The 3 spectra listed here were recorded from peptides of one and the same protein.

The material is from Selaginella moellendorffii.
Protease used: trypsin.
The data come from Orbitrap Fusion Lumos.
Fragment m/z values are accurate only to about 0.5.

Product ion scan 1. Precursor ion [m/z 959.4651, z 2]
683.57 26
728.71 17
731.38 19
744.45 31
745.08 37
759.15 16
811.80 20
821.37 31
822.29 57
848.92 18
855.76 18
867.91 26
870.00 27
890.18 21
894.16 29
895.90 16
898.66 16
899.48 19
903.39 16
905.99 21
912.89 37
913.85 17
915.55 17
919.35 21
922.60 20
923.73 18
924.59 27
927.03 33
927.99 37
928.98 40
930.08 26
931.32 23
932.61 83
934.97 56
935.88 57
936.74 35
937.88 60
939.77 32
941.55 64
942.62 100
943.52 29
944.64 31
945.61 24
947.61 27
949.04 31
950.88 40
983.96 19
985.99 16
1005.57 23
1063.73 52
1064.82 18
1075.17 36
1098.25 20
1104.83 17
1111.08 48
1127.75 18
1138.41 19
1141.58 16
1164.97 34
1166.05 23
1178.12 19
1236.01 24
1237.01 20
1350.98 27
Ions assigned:
- 848.92: y8+
- 935.88: y9+ +S
- 1063.73: y11+ +GA
- 1164.97: y12+ +T
- 1236.01: y13+ +A
- 1350.98: y14+ +D
- 683.57: b6+
- 855.76: b8+ +AT
- 1127.75: b12+
- 950.88: parent-H2O++
- 936.74: y9+ isotope
- 1064.82: y11+ isotope
- 1166.05: y12+ isotope
- 1237.01: y13+ isotope
Likeliest peptide: ALMDHDATGASGLSTETIK (confidence 0.99)

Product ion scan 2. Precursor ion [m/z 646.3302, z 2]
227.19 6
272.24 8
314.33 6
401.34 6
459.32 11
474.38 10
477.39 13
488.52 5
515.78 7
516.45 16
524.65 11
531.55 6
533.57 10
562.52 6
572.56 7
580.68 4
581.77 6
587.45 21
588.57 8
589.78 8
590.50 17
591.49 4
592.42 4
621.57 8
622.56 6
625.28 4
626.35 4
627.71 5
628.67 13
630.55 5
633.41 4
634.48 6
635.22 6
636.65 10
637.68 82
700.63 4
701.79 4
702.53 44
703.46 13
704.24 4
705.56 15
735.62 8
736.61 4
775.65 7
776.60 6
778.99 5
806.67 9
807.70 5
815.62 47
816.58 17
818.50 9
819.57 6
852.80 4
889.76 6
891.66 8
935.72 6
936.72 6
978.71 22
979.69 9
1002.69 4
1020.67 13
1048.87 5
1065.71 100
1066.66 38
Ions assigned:
- 272.24: y2+ +PR
- 401.34: y3+ +E
- 516.45: y4+ +D
- 587.45: y5+ +A
- 702.53: y6+ +D
- 815.62: y7+ +L
- 978.71: y8+ +Y
- 1065.71: y9+ +S
- 533.57: y9++
- 314.33: b3+ +ILS
- 477.39: b4+ +Y
- 590.50: b5+ +L
- 705.56: b6+ +D
- 776.60: b7+ +A
- 891.66: b8+ +D
- 1020.67: b9+ +E
- 524.65: y9-H2O++
- 459.32: b4-H2O+
- 572.56: b5-H2O+
- 1002.69: b9-H2O+
- 562.52: a5+
- 637.68: parent-H2O++
- 588.57: y5+ isotope
- 591.49: b5+ isotope
- 703.46: y6+ isotope
- 816.58: y7+ isotope
- 979.69: y8+ isotope
- 1066.66: y9+ isotope
Likeliest peptide: ILSYLDADEPR (confidence 0.99)

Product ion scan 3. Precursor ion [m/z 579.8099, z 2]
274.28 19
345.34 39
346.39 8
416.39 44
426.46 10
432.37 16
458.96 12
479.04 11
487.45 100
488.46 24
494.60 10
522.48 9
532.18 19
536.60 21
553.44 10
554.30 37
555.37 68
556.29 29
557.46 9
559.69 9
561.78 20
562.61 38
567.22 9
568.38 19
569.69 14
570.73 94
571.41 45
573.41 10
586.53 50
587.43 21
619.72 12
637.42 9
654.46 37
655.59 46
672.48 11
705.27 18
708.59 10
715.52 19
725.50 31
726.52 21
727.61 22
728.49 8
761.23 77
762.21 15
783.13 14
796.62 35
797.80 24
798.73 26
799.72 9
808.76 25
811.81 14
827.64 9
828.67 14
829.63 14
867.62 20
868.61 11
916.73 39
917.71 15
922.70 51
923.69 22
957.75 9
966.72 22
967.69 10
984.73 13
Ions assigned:
- 274.28: y2+ +VR
- 345.34: y3+ +A
- 416.39: y4+ +A
- 487.45: y5+ +A
- 586.53: y6+ +V
- 715.52: y7+ +E
- 829.63: y8+ +N
- 916.73: y9+ +S
- 458.96: y9++
- 573.41: b5+
- 672.48: b6+ +V
- 984.73: b10+
- 555.37: b5-H2O+
- 654.46: b6-H2O+
- 725.50: b7-H2O+
- 867.62: b9-H2O+
- 966.72: b10-H2O+
- 570.73: parent-H2O++
- 488.46: y5+ isotope
- 556.29: b5-H2O+ isotope
- 587.43: y6+ isotope
- 868.61: b9-H2O+ isotope
- 917.71: y9+ isotope
- 967.69: b10-H2O+ isotope
Likeliest peptide: ELSNEVAAAVR (confidence 0.99)

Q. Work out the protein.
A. etheroleic acid synthase (CYP74J1, D8T6U4).

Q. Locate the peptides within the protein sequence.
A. ILSYLDADEPR (154-164), ALMDHDATGASGLSTETIK (225-243), ELSNEVAAAVR (344-354).

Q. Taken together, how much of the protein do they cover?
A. Together they cover 41 out of 509 residues (8%).